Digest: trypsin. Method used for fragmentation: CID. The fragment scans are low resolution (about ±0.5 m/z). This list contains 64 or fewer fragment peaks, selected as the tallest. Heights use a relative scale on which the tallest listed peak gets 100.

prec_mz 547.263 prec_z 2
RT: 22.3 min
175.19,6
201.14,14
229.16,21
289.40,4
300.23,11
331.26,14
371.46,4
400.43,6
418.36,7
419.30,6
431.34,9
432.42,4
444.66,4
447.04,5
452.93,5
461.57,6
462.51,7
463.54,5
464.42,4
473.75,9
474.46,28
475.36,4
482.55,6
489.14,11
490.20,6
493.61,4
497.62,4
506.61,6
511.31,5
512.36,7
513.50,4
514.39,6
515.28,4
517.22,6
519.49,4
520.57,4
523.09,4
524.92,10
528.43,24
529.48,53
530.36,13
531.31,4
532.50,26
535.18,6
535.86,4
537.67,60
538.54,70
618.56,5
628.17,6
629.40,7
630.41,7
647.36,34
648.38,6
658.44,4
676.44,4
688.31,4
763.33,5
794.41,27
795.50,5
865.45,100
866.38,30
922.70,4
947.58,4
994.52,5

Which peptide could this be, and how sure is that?
VEAFDGGSPSK (99%)

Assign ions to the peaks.
y9 (865.45), p-H2O 2+ (538.54), y7 (647.36), y9 isotope (866.38), y8 (794.41), y6 (532.50), b2 (229.16), a2 (201.14), y3 (331.26), b3 (300.23), y4 (418.36), y7-NH3 (630.41), y7-H2O (629.40), y6-H2O (514.39), b8 (763.33), y8 isotope (795.50), y10 (994.52), b10 (947.58), b7 (676.44)